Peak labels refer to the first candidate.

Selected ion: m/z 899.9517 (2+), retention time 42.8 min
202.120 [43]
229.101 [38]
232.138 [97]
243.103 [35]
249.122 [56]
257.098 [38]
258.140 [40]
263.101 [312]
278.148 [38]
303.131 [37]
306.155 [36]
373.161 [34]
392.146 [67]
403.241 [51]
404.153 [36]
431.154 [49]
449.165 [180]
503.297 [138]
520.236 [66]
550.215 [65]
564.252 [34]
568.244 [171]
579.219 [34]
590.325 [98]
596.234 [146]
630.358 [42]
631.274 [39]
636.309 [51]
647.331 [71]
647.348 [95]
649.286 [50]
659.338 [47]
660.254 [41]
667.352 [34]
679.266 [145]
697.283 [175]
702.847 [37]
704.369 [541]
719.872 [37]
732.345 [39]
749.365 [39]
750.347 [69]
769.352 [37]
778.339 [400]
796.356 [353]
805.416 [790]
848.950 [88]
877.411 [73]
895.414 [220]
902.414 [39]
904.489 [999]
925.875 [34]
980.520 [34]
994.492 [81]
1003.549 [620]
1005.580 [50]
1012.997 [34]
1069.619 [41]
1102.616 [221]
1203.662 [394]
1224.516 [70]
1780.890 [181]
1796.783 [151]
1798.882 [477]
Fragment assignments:
m/z 232.14: y2
m/z 503.30: y5
m/z 590.33: y6
m/z 647.35: y7
m/z 704.37: y8
m/z 805.42: y9
m/z 904.49: y10
m/z 1003.55: y11
m/z 1102.62: y12
m/z 1203.66: y13
m/z 263.10: b2
m/z 392.15: b3
m/z 449.17: b4
m/z 596.23: b5
m/z 697.28: b6
m/z 796.36: b7
m/z 895.41: b8
m/z 994.49: b9
m/z 667.35: y14-NH3²⁺
m/z 431.15: b4-H2O
m/z 679.27: b6-H2O
m/z 778.34: b7-H2O
m/z 877.41: b8-H2O
m/z 568.24: a5
m/z 249.12: int FT
m/z 303.13: int TGGS
Likeliest peptide: DFEGFTVVVTGGSTGLGR
How sure: 99%
Mods: none
Chemical formula: C79H123N21O27
Calculated monoisotopic mass: 1797.8897 Da
Error: -0.5 ppm
Cleavages seen: 13 of 17
Measured neutral mass: 1797.889 Da
Order not fixed by the main ion series: D1-F2, T14-L16, G17-R18

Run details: The sample was taken from Caulobacter vibrioides NA1000. The sample: strain: NA1000; material: whole cells. The sample was digested using trypsin. Instrument used: timsTOF Pro.